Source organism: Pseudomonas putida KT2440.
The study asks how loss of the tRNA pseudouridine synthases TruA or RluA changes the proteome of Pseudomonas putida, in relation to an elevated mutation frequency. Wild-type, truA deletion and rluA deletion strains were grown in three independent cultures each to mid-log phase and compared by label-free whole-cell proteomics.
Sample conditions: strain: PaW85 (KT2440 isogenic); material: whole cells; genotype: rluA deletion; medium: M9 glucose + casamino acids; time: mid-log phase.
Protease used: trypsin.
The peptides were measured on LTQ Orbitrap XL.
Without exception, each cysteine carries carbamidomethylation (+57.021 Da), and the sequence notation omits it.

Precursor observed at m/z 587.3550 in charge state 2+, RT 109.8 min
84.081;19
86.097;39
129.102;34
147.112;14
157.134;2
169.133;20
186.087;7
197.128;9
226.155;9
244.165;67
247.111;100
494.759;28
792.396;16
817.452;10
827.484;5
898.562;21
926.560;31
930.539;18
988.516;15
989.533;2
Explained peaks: {"immonium K-NH3": 84.081, "immonium L/I": 86.097, "y1-H2O": 129.102, "y1": 147.112, "y2-H2O": 226.155, "y2": 244.165, "b8": 817.452, "b9": 930.539}
Top candidate: KGVNLAYAIPK
Certainty: probable, 90%
Close rivals: none found
Elemental formula: C55H92N14O14
Theoretical neutral mass: 1172.6917 Da
Error: +3.2 ppm
Share of listed intensity explained: 45%
Backbone bonds with an ion: 3 of 10
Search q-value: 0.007
Taxon: Pseudomonas putida
Residues the ladder does not order: K1-A8